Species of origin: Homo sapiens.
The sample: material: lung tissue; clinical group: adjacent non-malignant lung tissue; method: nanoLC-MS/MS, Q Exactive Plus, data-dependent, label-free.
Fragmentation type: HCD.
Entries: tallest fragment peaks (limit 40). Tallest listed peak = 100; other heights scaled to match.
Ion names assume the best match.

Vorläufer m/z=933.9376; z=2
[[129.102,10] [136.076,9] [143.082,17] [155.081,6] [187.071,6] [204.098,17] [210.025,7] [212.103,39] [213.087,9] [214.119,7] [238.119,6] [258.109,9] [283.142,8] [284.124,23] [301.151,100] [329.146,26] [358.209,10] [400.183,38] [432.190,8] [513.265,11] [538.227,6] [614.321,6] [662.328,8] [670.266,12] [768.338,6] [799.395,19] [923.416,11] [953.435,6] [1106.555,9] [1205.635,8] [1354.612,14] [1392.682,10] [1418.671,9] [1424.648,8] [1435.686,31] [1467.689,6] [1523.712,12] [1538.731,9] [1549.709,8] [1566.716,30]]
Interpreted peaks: 143.082 [b1] | 187.071 [y2-NH3] | 204.098 [y2] | 212.103 [int PN] | 214.119 [b2] | 258.109 [int ADA] | 283.142 [y3-H2O] | 284.124 [y3-NH3] | 301.151 [y3] | 329.146 [b3] | 400.183 [b4] | 432.190 [y4] | 513.265 [b5] | 614.321 [b6] | 799.395 [b8] | 1106.555 [b11] | 1205.635 [b12] | 1354.612 [y13] | 1418.671 [b14-NH3] | 1435.686 [b14] | 1467.689 [y14] | 1538.731 [y15] | 1549.709 [b15-NH3] | 1566.716 [b15]
Candidate sequences: {"(+43.01)-VADALTNAVAHVDDMPNA": "confident, 99%"}
Calculated mass: 1865.8578 Da
Precursor mass error: +1.5 ppm
Share of listed intensity explained: 77%
Backbone bonds with an ion: 12 of 17
Protein match: Hemoglobin subunit alpha (HBA1, P69905)
Protein positions: 63-80
Taxon: Homo sapiens